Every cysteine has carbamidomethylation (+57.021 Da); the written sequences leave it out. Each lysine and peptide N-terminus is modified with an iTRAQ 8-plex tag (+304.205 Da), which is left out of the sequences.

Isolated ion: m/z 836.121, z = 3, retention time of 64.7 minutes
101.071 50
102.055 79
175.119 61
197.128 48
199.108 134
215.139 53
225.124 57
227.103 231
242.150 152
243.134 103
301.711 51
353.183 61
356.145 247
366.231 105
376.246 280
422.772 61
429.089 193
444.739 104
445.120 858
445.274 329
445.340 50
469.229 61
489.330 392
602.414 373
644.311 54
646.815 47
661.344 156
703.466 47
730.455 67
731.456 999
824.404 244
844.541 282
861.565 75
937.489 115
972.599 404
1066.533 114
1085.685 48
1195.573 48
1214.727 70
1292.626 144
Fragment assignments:
y(1) +R	175.119
y(5)	661.344
y(6) +Y	824.404
y(7) +L	937.489
y(8) +E	1066.533
y(9) +E	1195.573
y(10) +P	1292.626
y(10)²⁺	646.815
b(1) +A	376.246
b(2) +L	489.330
b(3) +L	602.414
b(4) +E	731.456
b(5) +L	844.541
b(6) +Q	972.599
b(7) +L	1085.685
b(8) +E	1214.727
y(5)-NH3	644.311
a(4)	703.466
int. EP-CO	199.108
int. LE-CO	215.139
int. LE-H2O	225.124
int. EP	227.103
int. LQ	242.150
int. LE	243.134
int. EPE	356.145
int. LEPE	469.229
imm. Q	101.071
imm. E	102.055
Candidate sequences:
#1 ALLELQLEPEELYQT(-18.01)FQR (confidence 0.85)
#2 other (confidence 0.15)
Modified residues: dehydration on T15
Calculated mass: 2505.3422 Da
Intensity explained: 72%
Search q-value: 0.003
Source protein: Elongation factor 2 (Eef2, P05197)

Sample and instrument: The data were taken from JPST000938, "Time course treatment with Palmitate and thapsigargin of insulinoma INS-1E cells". Taxonomy: Rattus rattus. Experimental condition: material: INS-1E insulinoma cells; strain: INS-1E. Proteins were subjected to digestion with trypsin. Note that the data were acquired on LTQ Orbitrap Velos with HCD fragmentation.